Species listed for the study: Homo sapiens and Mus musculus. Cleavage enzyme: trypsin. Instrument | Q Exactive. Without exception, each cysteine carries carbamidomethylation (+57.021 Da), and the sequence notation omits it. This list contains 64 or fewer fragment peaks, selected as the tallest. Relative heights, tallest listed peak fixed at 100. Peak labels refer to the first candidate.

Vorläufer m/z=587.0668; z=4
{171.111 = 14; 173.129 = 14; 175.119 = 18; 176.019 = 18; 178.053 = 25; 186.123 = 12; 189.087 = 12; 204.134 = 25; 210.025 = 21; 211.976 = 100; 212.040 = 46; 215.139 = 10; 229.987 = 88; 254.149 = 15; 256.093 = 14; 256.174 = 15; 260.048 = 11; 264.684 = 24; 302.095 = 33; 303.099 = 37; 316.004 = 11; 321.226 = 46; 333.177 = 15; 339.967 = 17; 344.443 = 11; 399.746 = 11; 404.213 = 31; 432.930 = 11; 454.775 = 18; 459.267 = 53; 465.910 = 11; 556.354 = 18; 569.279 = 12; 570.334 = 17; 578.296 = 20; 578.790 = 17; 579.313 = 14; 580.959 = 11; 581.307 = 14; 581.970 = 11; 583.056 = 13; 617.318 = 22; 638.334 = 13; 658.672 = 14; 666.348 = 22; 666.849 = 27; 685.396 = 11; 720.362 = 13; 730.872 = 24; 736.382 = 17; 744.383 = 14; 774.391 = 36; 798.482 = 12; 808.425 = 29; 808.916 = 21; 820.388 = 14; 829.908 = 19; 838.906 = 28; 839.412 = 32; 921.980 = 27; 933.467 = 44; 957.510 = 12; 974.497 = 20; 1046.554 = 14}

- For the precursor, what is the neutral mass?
  2344.238 Da, the result of (m/z minus 1.00728) times 4.

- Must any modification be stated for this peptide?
  No.

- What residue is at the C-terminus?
  K (lysine).

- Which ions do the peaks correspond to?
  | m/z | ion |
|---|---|
| 186.123 | b5(3+) |
| 204.134 | y2 |
| 333.177 | y3 |
| 399.746 | b7(2+) |
| 404.213 | y4 |
| 556.354 | b5 |
| 578.296 | b11-NH3(2+) |
| 617.318 | y6 |
| 666.348 | y13(2+) |
| 666.849 | y13(2+) isotope |
| 730.872 | y14(2+) |
| 774.391 | y15(2+) |
| 798.482 | b7 |
| 808.425 | b15(2+) |
| 829.908 | y16-H2O(2+) |
| 838.906 | y16(2+) |
| 839.412 | y16(2+) isotope |
| 921.980 | b17(2+) |

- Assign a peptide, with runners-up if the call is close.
  KRATVLESEGTRESAINVAEGK
How sure: 99%

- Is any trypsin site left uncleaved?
  The missed-cleavage count is 3, with no cut after K1, R2 and R12.